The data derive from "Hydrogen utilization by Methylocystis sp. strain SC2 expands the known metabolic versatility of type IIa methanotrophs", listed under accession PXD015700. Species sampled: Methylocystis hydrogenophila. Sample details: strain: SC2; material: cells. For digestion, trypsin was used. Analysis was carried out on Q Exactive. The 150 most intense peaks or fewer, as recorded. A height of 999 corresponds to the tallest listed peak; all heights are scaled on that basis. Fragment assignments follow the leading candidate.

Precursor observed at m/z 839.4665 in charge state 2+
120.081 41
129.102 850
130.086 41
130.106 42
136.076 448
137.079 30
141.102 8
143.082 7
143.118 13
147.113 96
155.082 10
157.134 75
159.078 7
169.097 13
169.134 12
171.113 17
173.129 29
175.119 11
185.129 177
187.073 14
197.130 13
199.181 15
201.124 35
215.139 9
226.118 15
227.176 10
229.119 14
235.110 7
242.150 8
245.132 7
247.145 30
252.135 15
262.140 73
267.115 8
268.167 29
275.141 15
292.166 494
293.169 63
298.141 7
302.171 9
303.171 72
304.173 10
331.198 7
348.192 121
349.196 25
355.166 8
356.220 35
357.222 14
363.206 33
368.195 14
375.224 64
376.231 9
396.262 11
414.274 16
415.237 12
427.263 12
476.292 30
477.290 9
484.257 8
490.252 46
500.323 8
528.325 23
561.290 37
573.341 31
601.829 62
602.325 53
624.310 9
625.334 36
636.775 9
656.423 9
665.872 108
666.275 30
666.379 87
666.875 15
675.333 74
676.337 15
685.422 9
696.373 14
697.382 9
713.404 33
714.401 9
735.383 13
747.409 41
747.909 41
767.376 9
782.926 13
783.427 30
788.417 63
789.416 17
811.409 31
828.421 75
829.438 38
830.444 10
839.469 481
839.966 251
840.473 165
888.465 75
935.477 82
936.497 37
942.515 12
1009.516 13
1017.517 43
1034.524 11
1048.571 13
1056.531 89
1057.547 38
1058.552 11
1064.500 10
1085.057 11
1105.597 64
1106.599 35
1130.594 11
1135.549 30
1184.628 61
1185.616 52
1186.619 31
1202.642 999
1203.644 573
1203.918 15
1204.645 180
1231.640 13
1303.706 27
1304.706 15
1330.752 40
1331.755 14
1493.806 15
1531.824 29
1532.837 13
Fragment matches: 147.11 (y(1)), 262.14 (y(2)), 375.22 (y(3)), 490.25 (y(4)), 561.29 (y(5)), 675.33 (y(6)), 788.42 (y(7)), 935.48 (y(8)), 1048.57 (y(9)), 1105.60 (y(10)), 1202.64 (y(11)), 601.83 (y(11)++), 1330.75 (y(12)), 665.87 (y(12)++), 1493.81 (y(13)), 747.41 (y(13)++), 782.93 (y(14)++), 185.13 (b(2)), 348.19 (b(3)), 476.29 (b(4)), 573.34 (b(5)), 1303.71 (b(12)), 1531.82 (b(14)), 129.10 (y(1)-H2O), 130.09 (y(1)-NH3), 1184.63 (y(11)-H2O), 1185.62 (y(11)-NH3), 157.13 (a(2)), 839.47 (precursor++), 143.12 (internal GL-CO), 155.08 (internal PG), 159.08 (internal AD-CO), 171.11 (internal GL), 187.07 (internal AD), 201.12 (internal DL-CO), 229.12 (internal DL), 235.11 (internal AY), 268.17 (internal PGL), 292.17 (internal YK), 363.21 (internal AYK), 396.26 (internal KPGL), 415.24 (internal PGLF), 120.08 (imm. F), 136.08 (imm. Y), 130.11 (y(1)-H2O M+1), 137.08 (imm. Y M+1), 293.17 (internal YK M+1), 349.20 (b(3) M+1), 376.23 (y(3) M+1), 602.33 (y(11)++ M+1), 666.38 (y(12)++ M+1), 666.88 (y(12)++ M+2), 676.34 (y(6) M+1), 747.91 (y(13)++ M+1), 789.42 (y(7) M+1), 839.97 (precursor++ M+1), 840.47 (precursor++ M+2), 1106.60 (y(10) M+1), 1186.62 (y(11)-NH3 M+1), 1203.64 (y(11) M+1), 1204.65 (y(11) M+2), 1304.71 (b(12) M+1), 1331.76 (y(12) M+1), 1532.84 (b(14) M+1)
First choice: IAYKPGLFLNADLDK (confident)
PTMs: none; Chemical formula: C79H124N18O22; Monoisotopic mass: 1676.9138 Da; Error: +2.8 ppm; Protein: Phosphatidylserine decarboxylase proenzyme (psd, A0ABX6EMZ2); Location: 138-152